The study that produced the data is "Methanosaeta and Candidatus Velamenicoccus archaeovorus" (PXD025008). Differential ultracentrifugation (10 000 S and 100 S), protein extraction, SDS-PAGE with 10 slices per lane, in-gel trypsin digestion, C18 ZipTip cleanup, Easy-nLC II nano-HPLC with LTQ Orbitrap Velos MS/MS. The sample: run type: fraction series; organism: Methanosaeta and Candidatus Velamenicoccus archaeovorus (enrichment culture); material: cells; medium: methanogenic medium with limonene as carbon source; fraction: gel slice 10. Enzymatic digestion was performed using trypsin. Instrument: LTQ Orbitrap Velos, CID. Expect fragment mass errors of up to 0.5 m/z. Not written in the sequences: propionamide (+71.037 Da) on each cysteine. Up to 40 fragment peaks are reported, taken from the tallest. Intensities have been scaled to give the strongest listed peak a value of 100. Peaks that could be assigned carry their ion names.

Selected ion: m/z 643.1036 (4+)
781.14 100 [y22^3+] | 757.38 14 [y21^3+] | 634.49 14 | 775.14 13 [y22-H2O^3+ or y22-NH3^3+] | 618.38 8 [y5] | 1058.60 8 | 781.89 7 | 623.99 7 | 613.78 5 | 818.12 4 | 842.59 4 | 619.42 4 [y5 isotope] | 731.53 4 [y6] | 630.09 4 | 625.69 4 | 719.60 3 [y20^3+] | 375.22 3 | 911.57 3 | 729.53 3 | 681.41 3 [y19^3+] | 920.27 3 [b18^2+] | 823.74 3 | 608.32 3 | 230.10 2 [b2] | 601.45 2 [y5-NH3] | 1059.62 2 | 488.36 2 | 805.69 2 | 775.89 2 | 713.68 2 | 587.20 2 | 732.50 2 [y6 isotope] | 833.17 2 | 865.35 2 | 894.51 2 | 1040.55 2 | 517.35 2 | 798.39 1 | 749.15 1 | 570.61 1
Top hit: TQAIDAAGIKDKAQAENLLTQTLR
Estimated probability: 90%
Modified residues: none
Monoisotopic mass: 2568.3871 Da
Mass error: -0.7 ppm
Share of listed intensity explained: 62%
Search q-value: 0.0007
Measured neutral mass: 2568.385 Da